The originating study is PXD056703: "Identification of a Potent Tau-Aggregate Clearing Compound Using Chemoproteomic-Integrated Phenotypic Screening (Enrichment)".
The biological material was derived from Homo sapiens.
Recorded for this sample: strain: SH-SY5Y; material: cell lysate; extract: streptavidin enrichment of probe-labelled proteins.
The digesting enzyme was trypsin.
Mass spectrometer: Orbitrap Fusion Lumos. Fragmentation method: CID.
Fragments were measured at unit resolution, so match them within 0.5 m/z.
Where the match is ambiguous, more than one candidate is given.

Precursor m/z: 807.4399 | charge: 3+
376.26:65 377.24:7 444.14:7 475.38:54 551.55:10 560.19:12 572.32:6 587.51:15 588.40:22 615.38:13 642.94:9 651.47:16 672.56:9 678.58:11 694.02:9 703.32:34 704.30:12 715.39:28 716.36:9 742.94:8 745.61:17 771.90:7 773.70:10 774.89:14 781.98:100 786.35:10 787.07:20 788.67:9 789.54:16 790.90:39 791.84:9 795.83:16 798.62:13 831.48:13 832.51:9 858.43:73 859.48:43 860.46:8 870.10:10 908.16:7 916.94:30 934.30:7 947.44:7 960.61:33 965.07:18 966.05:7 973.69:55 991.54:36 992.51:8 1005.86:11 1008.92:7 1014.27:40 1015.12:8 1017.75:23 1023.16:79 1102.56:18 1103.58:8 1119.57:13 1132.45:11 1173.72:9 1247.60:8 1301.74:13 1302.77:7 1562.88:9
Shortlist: {"ADSINK[TMT6plex]PFAQQC[Carbamidomethyl]QDLVK[TMT6plex]": "99%"}
Modifications: a TMT 6/10/11-plex tag on K6, carbamidomethylation on C12 and a TMT 6/10/11-plex tag on K17; Calculated monoisotopic mass: 2419.2935 Da; Bond coverage: 13 of 16; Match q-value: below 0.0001; Protein match: Sphingomyelin phosphodiesterase 4 (SMPD4, Q9NXE4); Protein positions: 57-73; Residues whose order the peaks leave open: A1-D2, S3-I4, P7-F8
Annotated peaks: 376.26 y1 | 377.24 y1 iso1 | 475.38 y2 | 560.19 y7²⁺ | 587.51 b9²⁺ | 588.40 y3 | 615.38 y8-H2O²⁺ | 651.47 b10²⁺ | 703.32 y4 | 704.30 y4 iso1 | 715.39 b11²⁺ | 745.61 y15³⁺ | 781.98 y11²⁺ | 786.35 b12-H2O²⁺ | 795.83 b12²⁺ | 831.48 y5 | 858.43 b6 | 908.16 b14-H2O²⁺ | 916.94 b14²⁺ | 960.61 y12²⁺ | 973.69 b15²⁺ | 991.54 y6 | 992.51 y6 iso1 | 1014.27 b16-H2O²⁺ | 1017.75 y13²⁺ | 1023.16 b16²⁺ | 1102.56 b8 | 1103.58 b8 iso1 | 1119.57 y7 | 1173.72 b9 | 1247.60 y8 | 1301.74 b10 | 1302.77 b10 iso1 | 1562.88 y11